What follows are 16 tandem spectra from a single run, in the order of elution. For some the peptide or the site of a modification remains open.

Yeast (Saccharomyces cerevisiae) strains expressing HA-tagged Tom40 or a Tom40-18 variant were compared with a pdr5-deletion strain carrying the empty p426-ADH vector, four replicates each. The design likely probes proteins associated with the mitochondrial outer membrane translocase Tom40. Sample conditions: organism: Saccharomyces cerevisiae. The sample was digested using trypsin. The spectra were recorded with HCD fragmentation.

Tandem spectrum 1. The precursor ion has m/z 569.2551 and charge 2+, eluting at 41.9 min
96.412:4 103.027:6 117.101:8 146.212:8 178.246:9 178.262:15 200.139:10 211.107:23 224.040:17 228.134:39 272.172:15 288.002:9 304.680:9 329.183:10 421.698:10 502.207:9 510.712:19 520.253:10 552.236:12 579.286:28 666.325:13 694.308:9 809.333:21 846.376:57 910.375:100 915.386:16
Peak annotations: 272.172 is y2, 520.253 is y4, 694.308 is y5, 809.333 is y6, 910.375 is y7, 228.134 is b2, 329.183 is b3, 846.376 is y7-64, 510.712 is y8-18(2+), 211.107 is b2-17, 200.139 is a2
Possible identities:
  VQTDC[+71.0371]TM[+15.9949]PR (90%)

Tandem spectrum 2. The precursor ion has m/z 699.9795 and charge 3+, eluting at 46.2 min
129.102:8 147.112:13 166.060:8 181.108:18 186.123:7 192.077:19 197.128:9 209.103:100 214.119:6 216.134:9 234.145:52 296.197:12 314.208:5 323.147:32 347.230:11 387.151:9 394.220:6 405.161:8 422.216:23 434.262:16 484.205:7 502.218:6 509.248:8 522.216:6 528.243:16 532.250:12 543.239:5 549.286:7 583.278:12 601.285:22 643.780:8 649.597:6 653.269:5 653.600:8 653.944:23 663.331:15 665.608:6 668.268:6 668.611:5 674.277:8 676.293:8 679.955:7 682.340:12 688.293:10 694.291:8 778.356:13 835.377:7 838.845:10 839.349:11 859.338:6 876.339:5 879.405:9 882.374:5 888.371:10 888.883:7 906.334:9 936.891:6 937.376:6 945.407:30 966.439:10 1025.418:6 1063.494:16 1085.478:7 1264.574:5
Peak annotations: no assignments
Possible identities: no reliable match

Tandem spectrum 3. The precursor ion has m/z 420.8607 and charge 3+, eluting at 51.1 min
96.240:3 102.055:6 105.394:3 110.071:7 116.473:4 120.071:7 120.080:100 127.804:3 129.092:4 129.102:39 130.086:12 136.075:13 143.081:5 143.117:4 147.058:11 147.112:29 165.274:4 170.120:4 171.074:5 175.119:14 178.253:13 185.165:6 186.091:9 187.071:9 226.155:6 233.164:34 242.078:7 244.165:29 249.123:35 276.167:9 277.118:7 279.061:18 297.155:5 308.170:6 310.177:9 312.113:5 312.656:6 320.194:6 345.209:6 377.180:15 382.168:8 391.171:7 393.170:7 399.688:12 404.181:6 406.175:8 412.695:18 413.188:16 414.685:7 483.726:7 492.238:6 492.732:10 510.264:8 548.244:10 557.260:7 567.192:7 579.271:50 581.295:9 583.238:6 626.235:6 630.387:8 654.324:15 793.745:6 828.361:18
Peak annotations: 147.112 is y1, 244.165 is y2, 345.209 is y3, 654.324 is y6, 828.361 is y7, 414.685 is y7(2+), 492.732 is y9(2+), 557.260 is y10(2+), 277.118 is b2, 129.102 is y1-18, 130.086 is y1-17, 226.155 is y2-18, 406.175 is y7-17(2+), 483.726 is y9-18(2+), 548.244 is y10-18(2+), 249.123 is a2, 102.055 is Imm-E, 110.071 is Imm-H, 120.080 is Imm-F
Possible identities:
  FEGVC[+71.0371]HDGTPK (90%)

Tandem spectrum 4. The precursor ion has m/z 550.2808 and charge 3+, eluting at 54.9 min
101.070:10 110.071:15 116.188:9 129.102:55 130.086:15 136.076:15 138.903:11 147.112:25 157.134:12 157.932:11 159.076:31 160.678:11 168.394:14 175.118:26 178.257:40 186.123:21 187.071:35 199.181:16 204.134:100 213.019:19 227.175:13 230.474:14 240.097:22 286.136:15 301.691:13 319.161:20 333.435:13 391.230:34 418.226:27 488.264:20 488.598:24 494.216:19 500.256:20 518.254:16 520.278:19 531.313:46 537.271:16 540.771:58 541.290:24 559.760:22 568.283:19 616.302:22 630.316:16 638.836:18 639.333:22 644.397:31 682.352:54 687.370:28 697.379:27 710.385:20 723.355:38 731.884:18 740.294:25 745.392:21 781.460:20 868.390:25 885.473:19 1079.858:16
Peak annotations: 147.112 is y1, 204.134 is y2, 319.161 is y3, 418.226 is y4, 531.313 is y5, 644.397 is y6, 781.460 is y7, 391.230 is y7(2+), 638.836 is y11(2+), 682.352 is y12(2+), 731.884 is y13(2+), 187.071 is b2, 286.136 is b3, 740.294 is b7, 868.390 is b8, 559.760 is b10(2+), 616.302 is b11(2+), 723.355 is b13(2+), 129.102 is y1-18, 130.086 is y1-17, 186.123 is y2-18, 630.316 is y11-17(2+), 494.216 is b9-18(2+), 159.076 is a2, 199.181 is internal-II-28, 227.175 is internal-II, 110.071 is Imm-H, 639.333 is y11(2+)+i
Possible identities:
  GEVSHDDKHIIVDGK (99%)
Residues the ladder does not order: G1-E2, H5-D7

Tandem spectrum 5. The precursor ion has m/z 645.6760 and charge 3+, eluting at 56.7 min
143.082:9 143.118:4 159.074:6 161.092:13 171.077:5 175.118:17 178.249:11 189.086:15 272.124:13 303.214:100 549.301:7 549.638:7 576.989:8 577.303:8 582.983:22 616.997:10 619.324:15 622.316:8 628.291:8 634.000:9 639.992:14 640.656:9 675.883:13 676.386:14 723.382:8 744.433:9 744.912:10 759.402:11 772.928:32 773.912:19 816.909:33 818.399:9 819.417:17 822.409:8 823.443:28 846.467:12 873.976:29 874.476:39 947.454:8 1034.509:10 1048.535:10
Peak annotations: 175.118 is y1, 303.214 is y2, 819.417 is y7, 675.883 is y11(2+), 772.928 is y13(2+), 823.443 is y14(2+), 549.301 is y14(3+), 873.976 is y15(2+), 582.983 is y15(3+), 189.086 is b2, 759.402 is b14(2+), 816.909 is b15(2+), 171.077 is b2-18, 272.124 is b3-18, 161.092 is a2, 639.992 is p-17(3+), 549.638 is y14(3+)+i, 676.386 is y11(2+)+i, 874.476 is y15(2+)+i
Possible identities:
  STTTGHLIYK[+14.0157]C[+71.0371]GGIDKR (35%)

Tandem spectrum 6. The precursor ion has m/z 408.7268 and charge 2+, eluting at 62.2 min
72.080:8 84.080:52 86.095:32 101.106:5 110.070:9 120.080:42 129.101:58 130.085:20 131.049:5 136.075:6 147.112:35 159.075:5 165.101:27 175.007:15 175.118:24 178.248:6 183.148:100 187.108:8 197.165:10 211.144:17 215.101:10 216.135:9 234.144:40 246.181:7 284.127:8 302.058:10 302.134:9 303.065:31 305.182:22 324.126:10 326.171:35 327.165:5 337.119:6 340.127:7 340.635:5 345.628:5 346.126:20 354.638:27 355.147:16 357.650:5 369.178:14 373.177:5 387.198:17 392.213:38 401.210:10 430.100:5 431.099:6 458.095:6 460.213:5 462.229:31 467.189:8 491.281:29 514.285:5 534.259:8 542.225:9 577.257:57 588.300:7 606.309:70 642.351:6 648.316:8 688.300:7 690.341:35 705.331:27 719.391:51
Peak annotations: 147.112 is y1, 234.144 is y2, 305.182 is y3, 392.213 is y4, 491.281 is y5, 606.309 is y6, 719.391 is y7, 211.144 is b2, 326.171 is b3, 129.101 is y1-18, 130.085 is y1-17, 216.135 is y2-18, 588.300 is y6-18, 183.148 is a2, 159.075 is internal-SA, 187.108 is internal-VS, 215.101 is internal-DV, 302.134 is internal-DVS, 72.080 is Imm-V, 84.080 is Imm-K-17, 86.095 is Imm-L/I, 101.106 is Imm-K
Possible identities:
  PLDVSASK (99%)
Residues the ladder does not order: none

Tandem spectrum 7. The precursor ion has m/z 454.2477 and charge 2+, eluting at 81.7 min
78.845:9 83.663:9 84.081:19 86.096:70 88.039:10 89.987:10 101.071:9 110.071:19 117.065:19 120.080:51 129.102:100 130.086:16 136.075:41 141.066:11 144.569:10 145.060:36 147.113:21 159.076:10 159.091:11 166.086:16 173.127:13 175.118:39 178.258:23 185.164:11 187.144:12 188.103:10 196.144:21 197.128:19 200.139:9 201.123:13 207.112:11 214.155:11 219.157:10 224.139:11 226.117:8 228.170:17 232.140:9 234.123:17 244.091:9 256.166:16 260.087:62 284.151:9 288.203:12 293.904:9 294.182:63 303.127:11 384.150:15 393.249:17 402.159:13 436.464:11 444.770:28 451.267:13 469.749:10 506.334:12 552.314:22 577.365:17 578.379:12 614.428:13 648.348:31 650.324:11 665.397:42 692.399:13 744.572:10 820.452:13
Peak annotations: 166.086 is y1, 294.182 is y2, 393.249 is y3, 506.334 is y4, 577.365 is y5, 820.452 is y8, 145.060 is b2, 260.087 is b3, 402.159 is b5, 384.150 is b5-18, 117.065 is a2, 244.091 is internal-GDA, 256.166 is internal-AAL, 84.081 is Imm-K-17, 86.096 is Imm-L/I, 88.039 is Imm-D, 120.080 is Imm-F
Possible identities:
  SGDAALVKF (99%)
Residues the ladder does not order: none

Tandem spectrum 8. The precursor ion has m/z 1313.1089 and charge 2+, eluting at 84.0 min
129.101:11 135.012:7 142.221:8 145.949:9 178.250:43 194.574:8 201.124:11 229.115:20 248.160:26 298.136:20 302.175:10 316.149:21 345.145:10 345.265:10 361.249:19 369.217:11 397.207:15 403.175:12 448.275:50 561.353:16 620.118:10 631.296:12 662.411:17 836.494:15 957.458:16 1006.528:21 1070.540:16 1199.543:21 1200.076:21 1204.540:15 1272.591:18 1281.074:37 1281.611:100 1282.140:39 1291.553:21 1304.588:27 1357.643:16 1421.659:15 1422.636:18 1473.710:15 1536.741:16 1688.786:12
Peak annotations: 248.160 is y2, 361.249 is y3, 448.275 is y4, 561.353 is y5, 662.411 is y6, 1070.540 is y10, 1421.659 is y13, 229.115 is b2, 316.149 is b3, 631.296 is b6, 1204.540 is b11, 1291.553 is b12, 129.101 is y1-18, 298.136 is b3-18, 397.207 is b4-18, 201.124 is a2, 1304.588 is p-17(2+)
Possible identities:
  LDSVTDQDSKDSTYSM[Oxidation]SSTLSLTK (90%)
Residues the ladder does not order: L1-D2, V4-D6, Q7-D11, T13-Y14, S15-S18, T23-K24

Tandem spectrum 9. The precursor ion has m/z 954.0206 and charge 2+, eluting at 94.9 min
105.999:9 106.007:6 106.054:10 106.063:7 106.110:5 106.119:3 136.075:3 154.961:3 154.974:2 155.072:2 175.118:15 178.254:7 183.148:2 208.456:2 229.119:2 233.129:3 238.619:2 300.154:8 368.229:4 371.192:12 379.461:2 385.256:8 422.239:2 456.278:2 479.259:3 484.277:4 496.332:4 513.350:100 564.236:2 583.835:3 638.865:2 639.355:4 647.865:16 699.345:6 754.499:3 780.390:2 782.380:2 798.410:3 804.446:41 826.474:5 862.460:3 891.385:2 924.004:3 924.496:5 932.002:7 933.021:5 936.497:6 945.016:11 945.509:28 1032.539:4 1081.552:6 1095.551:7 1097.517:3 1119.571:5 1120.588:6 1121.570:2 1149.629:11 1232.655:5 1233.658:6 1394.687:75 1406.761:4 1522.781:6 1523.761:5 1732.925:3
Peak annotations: 175.118 is y1, 385.256 is y3, 513.350 is y4, 826.474 is y7, 583.835 is y10(2+), 647.865 is y11(2+), 804.446 is y14(2+), 300.154 is b3, 371.192 is b4, 484.277 is b5, 1081.552 is b10, 1394.687 is b13, 1522.781 is b14, 1732.925 is b16, 368.229 is y3-17, 1149.629 is y10-17, 638.865 is y11-18(2+), 639.355 is y11-17(2+), 456.278 is a5, 945.016 is p-18(2+), 945.509 is p-17(2+), 229.119 is internal-ID
Possible identities:
  AIDAIEQPSRPTDKPLR (99%)
Residues the ladder does not order: A1-D3, P8-R10, P11-D13, P15-L16

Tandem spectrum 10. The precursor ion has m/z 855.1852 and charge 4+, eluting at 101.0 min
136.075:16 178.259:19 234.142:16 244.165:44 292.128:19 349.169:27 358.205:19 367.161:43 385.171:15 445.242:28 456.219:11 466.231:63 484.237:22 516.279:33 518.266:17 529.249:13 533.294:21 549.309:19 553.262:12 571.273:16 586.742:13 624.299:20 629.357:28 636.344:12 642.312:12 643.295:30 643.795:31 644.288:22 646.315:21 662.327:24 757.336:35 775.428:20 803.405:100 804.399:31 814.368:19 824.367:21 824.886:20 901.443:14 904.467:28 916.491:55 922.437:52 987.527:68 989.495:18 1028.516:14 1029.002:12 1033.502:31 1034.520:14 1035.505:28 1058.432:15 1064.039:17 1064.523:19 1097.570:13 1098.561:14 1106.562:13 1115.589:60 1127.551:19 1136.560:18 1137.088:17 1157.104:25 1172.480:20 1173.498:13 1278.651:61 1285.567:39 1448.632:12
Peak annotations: 234.142 is y2, 349.169 is y3, 533.294 is y5, 662.327 is y6, 775.428 is y7, 904.467 is y8, 1033.502 is y9, 1028.516 is y19(2+), 1064.039 is y20(2+), 549.309 is b5, 636.344 is b6, 922.437 is b10, 1035.505 is b11, 518.266 is b11(2+), 1106.562 is b12, 646.315 is b14(2+), 1136.560 is b24(2+), 1034.520 is b22-18(2+), 1127.551 is b24-18(2+)
Possible identities:
  AVQHISGDGGLANAAAIAHPSFVSIEEIEAIDSK (90%)
Residues the ladder does not order: A1-I5, G7-G10, N13-A14, A16-S24, A30-I31, S33-K34

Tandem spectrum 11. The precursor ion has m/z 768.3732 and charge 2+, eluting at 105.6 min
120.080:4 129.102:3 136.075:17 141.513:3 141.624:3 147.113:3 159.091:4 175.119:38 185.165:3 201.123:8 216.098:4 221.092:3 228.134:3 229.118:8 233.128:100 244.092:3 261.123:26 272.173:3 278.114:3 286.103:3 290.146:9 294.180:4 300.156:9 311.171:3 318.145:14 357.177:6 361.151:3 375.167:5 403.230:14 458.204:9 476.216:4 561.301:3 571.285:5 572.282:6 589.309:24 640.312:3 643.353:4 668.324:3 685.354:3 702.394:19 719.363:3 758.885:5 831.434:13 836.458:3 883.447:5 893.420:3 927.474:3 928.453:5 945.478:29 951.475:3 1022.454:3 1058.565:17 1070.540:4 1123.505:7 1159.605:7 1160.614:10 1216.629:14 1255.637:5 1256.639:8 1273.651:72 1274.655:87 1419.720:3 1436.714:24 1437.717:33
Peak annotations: 147.113 is y1, 294.180 is y2, 893.420 is y7, 1022.454 is y8, 1123.505 is y9, 229.118 is b2, 300.156 is b3, 129.102 is y1-18, 201.123 is a2, 120.080 is Imm-F
Possible identities:
  DLAITEHFADEFK (80%)

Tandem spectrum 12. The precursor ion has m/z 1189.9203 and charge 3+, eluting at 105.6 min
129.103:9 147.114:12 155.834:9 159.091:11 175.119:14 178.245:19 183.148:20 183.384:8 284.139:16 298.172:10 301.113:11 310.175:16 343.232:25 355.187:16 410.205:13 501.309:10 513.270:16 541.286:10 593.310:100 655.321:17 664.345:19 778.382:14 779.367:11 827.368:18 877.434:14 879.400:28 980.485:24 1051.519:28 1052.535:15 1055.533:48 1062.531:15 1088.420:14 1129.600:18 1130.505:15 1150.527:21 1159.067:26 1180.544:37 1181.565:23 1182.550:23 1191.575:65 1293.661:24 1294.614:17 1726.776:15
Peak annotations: 147.114 is y1, 310.175 is y2, 593.310 is y4, 664.345 is y5, 778.382 is y6, 980.485 is y8, 1051.519 is y9, 1180.544 is y10, 1293.661 is y11, 827.368 is y14(2+), 129.103 is a2, 655.321 is internal-PISGWN, 159.091 is Imm-W
Possible identities:
  VGYNPKTVPFVPISGWNGDNMIEATTNAPWYK at M+1 (85%)
Residues the ladder does not order: V1-G18, D19-M21, P29-W30

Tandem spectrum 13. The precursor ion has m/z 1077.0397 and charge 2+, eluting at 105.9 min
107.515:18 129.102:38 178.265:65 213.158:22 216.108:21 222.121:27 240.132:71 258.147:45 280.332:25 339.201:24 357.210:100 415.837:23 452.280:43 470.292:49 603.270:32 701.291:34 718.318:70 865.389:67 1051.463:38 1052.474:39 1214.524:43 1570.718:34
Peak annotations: 718.318 is y6, 865.389 is y7, 1051.463 is y8, 1214.524 is y9, 1570.718 is y12, 258.147 is b2, 357.210 is b3, 470.292 is b4, 701.291 is y6-17, 240.132 is b2-18, 339.201 is b3-18, 452.280 is b4-18, 1052.474 is y8+i
Possible identities:
  EKVLLDQIYWFNHFSN[Deamidated]V (80%)
  EKVLLDQIYWFN[Deamidated]HFSNV (15%)
Localization is not certain.

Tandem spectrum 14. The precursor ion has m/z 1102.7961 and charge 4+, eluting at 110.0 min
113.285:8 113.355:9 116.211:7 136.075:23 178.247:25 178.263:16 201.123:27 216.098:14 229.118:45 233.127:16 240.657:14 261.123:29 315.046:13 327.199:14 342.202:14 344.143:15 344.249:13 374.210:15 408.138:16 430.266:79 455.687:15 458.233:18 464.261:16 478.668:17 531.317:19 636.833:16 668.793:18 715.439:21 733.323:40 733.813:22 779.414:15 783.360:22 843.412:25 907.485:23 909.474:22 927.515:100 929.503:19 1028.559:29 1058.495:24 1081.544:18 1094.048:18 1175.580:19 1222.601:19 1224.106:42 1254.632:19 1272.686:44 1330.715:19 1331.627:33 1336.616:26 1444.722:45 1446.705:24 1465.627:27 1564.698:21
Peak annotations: 430.266 is y4, 531.317 is y5, 715.439 is y7, 927.515 is y9, 464.261 is y9(2+), 1028.559 is y10, 1272.686 is y12, 636.833 is y12(2+), 1444.722 is y14, 779.414 is y15(2+), 909.474 is y17(2+), 229.118 is b2, 342.202 is b3, 1058.495 is b10, 1336.616 is b12, 668.793 is b12(2+), 1465.627 is b13, 733.323 is b13(2+), 1564.698 is b14, 1222.601 is b22-18(2+), 201.123 is a2, 216.098 is internal-NT, 233.127 is internal-PY-28, 261.123 is internal-PY, 344.143 is internal-DEV, 374.210 is internal-PYI, 408.138 is internal-EYD, 136.075 is Imm-Y
Possible identities:
  DLLSADKDAEYDEVVEIDLNTLEPYIN[Deamidated]GPFTPDLATPVSK (80%)

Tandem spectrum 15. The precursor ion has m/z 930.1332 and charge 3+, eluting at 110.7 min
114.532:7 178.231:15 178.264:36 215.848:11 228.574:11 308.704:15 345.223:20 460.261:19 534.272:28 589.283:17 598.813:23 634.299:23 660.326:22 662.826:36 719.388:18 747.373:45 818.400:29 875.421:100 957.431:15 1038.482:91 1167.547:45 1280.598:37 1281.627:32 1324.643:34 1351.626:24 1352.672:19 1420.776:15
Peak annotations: 345.223 is y3, 589.283 is y5, 660.326 is y6, 747.373 is y7, 818.400 is y8, 875.421 is y9, 1038.482 is y10, 1167.547 is y11, 1280.598 is y12, 1351.626 is y13, 1281.627 is y26(2+), 1324.643 is b14
Possible identities:
  IIGPNAGEMIAEAGLALEYGASAEDVAR (90%)
Residues the ladder does not order: G3-G14, E24-D25, V26-R28

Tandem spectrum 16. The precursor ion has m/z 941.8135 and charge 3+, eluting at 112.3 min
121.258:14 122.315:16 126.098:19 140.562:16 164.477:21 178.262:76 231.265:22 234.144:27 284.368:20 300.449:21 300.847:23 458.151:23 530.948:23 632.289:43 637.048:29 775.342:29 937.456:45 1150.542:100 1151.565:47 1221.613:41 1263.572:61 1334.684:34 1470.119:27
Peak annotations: 234.144 is y2, 937.456 is y9, 1221.613 is y13, 1334.684 is y14, 1263.572 is b12
Possible identities:
  MITGTSQADC[+71.0371]AILIIAGGVGEFEAGISK (60%)